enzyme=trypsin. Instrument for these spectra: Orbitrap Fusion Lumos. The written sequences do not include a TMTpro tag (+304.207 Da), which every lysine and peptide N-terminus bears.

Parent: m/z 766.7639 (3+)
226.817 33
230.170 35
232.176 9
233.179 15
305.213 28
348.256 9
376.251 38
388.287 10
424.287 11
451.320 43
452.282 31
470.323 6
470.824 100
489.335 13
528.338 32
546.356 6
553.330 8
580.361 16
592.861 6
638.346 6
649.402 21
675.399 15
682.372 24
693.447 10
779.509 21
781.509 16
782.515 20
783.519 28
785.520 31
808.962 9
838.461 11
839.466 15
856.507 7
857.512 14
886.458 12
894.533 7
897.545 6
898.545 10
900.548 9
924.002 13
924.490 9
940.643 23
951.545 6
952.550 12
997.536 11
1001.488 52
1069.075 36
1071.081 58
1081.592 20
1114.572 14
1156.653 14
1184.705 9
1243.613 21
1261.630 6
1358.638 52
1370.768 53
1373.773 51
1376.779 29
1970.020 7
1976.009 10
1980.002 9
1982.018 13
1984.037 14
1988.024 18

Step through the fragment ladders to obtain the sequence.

A precursor at m/z 766.7639 with charge 3+ means a neutral mass of 2297.270 Da.

Take water plus a proton (19.018) as the start and read the y series from the C-terminus:
y1 451.320: +432.302 = K(+304.21)
y3 940.643: +489.323 = perhaps G + K(+304.21) (order unknown)
y5 1184.705: +244.062 = perhaps D + E (order unknown)
From: last y ion; to: whole peptide (MH+); difference: 1113.57 = a gap of unknown composition

b fragments, read from the N-terminus, starting with one proton (1.007):
b1 452.282: +451.275 = F with the terminal +304.21
b2 553.330: +101.048 = T
b3 682.372: +129.042 = E
b5 886.458: +204.086 = perhaps F + G (order unknown)
b6 1001.488: +115.030 = D
b7 1114.572: +113.084 = L/I
b8 1243.613: +129.041 = E
b9 1358.638: +115.025 = a gap consistent with D
Final b -> MH+ less water: 921.63 = a gap of unknown composition

These singly charged ions give only part of the sequence: FTE<204.086>DLE<115.025><489.323>K. L stands for leucine or isoleucine, which have the same mass.

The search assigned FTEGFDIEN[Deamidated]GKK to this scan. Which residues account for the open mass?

204.086 Da is GF, whose residues add up to 204.090.
115.025 Da is N[Deamidated], whose residues add up to 115.027.
489.323 Da is GK[TMTpro], whose residues add up to 489.324.
Its calculated mass is 2297.272 Da, and the precursor gives 2297.270.

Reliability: 0.99
What each peak is: intact tag 305.213 | a1 424.287 | y1 451.320 | b1 452.282 | y3(2+) 470.824 | y4(2+) 528.338 | b2 553.330 | y5(2+) 592.861 | y6(2+) 649.402 | b3 682.372 | y9(2+) 808.962 | b5 886.458 | y11(2+) 924.002 | b11(2+) 924.490 | y3 940.643 | b6 1001.488 | b7 1114.572 | y5 1184.705 | b8 1243.613 | b9 1358.638